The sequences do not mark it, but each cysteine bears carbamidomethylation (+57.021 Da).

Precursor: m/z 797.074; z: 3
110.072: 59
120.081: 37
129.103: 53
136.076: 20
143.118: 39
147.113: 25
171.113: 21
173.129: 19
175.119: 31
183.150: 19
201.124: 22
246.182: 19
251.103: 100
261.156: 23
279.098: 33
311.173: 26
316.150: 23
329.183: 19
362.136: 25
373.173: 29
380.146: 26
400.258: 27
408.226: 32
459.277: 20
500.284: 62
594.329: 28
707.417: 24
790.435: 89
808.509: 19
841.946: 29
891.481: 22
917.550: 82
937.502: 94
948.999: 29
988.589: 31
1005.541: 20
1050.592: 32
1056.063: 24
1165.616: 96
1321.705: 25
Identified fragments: immonium H = 110.072 | immonium F = 120.081 | y1-18 = 129.103 | immonium Y = 136.076 | y1 = 147.113 | int LS-28 = 173.129 | int LS = 201.124 | a2 = 251.103 | y3 = 261.156 | b2 = 279.098 | b3-18 = 362.136 | b3 = 380.146 | y4 = 408.226 | y9(2+) = 459.277 | y6 = 594.329 | y7 = 707.417 | y16(2+) = 841.946 | y17(2+) = 891.481 | y9 = 917.550 | y18(2+) = 948.999 | y10 = 988.589 | y19(2+) = 1005.541 | y20(2+) = 1056.063
Leading candidate: DYTLDVHDEQGKAPLLSVFGGK [confident]
Elemental formula: C107H165N27O35 | Calculated mass: 2388.1961 Da | Backbone bonds with an ion: 12 of 21 | Precursor neutral mass: 2388.200 Da

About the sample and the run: The proteins underwent trypsin digestion. Note that the data were acquired on Orbitrap Fusion Lumos with HCD fragmentation.